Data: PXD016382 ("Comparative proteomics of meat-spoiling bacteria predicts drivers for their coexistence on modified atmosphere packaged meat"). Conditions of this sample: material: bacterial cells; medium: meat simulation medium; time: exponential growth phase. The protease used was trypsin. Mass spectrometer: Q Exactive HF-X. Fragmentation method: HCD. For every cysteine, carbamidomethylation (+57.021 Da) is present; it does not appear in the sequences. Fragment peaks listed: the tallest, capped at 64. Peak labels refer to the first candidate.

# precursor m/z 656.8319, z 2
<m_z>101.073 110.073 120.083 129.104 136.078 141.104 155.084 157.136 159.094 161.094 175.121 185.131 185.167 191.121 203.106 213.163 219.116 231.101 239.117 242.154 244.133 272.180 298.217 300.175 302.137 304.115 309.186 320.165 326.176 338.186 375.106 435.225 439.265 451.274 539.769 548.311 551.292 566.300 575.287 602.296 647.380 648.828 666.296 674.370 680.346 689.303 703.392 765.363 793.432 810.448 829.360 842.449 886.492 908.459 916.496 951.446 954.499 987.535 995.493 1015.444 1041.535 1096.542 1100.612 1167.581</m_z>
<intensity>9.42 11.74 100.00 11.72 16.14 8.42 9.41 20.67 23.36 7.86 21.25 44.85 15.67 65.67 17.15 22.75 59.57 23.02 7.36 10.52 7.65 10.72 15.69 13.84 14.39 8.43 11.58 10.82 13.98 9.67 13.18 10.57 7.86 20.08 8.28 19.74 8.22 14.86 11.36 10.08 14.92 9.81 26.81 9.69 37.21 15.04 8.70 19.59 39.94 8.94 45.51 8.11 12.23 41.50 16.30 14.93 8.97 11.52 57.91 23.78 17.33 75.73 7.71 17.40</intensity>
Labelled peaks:
* 829.360 = y6
* 185.131 = b2
* 666.296 = y5
* 1015.444 = y7
* 159.094 = imm W
* 175.121 = y1
* 157.136 = a2
* 765.363 = y6-CH4SO
* 136.078 = imm Y
* 298.217 = b3
* 951.446 = y7-CH4SO
* 602.296 = y5-CH4SO
* 101.073 = imm Q
Assignment: LALWYSEM(ox)QR, probability 99%
Precursor mass error: +16.1 ppm; Matched intensity: 23%; Bond coverage: 5 of 9; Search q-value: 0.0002; Observed mass: 1311.649 Da
Likely also present: FATSDLNDLYR [z=2] - b2 219.116, b3 320.165, y2 338.186, y3 451.274, y4 566.300, y5 680.346, y6 793.432, y7 908.459, y8 995.493, y9 1096.542, y10 1167.581